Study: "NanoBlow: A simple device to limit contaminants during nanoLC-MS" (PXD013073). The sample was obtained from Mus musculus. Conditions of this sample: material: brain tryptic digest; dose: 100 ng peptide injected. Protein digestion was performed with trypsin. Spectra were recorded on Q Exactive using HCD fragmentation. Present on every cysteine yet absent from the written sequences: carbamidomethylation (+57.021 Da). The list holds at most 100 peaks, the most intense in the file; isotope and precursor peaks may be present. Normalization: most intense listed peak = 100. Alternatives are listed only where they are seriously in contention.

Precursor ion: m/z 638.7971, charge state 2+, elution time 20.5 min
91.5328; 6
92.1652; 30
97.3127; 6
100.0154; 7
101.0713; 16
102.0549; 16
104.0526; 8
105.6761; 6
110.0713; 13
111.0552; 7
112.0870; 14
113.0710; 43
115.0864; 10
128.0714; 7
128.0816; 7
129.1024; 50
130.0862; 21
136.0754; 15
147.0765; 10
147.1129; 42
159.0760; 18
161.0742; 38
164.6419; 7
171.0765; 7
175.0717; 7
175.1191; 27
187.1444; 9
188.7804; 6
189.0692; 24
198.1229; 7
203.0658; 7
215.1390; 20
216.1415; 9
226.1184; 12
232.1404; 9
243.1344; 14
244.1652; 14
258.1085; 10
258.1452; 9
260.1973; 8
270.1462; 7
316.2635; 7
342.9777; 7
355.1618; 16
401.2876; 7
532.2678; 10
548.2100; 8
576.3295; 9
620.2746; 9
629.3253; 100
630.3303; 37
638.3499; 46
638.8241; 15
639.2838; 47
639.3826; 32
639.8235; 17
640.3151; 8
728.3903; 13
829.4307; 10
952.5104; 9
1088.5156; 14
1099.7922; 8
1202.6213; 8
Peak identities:
- 101.07: Q immonium
- 102.05: E immonium
- 104.05: M immonium
- 129.10: y1-H2O
- 130.09: y1-NH3
- 147.11: y1
- 161.07: a2
- 189.07: b2
- 258.15: y2-NH3
- 355.16: int(PEQ)
- 532.27: y4
- 629.33: y5
- 630.33: y5 13C
- 728.39: y6
- 829.43: y7
- 1088.52: y10
What it could be:
- GMGDSTVPEQQK: 0.99
Mods: none | Calculated mass: 1275.5765 Da | Error: +2.5 ppm | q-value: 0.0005 | Measured neutral mass: 1275.580 Da | Residues the ladder does not order: G1-M2, G3-S5, E9-Q11